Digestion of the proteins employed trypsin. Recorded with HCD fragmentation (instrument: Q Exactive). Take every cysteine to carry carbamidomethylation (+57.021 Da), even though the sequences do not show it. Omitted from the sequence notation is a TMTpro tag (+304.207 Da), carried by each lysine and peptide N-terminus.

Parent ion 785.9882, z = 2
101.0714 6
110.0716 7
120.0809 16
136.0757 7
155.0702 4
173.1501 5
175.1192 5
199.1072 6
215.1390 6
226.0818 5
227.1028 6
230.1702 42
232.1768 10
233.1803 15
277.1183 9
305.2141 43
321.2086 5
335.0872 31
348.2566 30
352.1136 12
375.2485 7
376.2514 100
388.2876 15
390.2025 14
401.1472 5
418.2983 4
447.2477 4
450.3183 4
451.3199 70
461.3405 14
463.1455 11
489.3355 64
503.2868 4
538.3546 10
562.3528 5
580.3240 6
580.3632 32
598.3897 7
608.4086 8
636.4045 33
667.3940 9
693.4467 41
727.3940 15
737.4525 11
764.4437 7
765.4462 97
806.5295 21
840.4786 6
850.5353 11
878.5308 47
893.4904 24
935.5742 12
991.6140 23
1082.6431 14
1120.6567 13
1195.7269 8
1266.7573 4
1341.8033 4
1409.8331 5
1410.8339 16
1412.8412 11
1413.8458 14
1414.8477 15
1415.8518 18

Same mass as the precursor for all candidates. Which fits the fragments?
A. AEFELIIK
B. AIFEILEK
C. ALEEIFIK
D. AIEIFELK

B (AIFEILEK).

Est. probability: 99%
Peak assignments: 120.08: Imm-F, 277.12: int(FE), 305.21: tag ion, 348.26: a1, 376.25: b1, 390.20: int(IFE), 451.32: y1, 461.34: a2, 489.34: b2, 503.29: int(IFEI), 562.35: y2-H2O, 580.36: y2, 608.41: a3, 636.40: b3, 693.45: y3, 737.45: a4, 765.45: b4, 806.53: y4, 850.54: a5, 878.53: b5, 935.57: y5, 991.61: b6, 1082.64: y6, 1120.66: b7, 1195.73: y7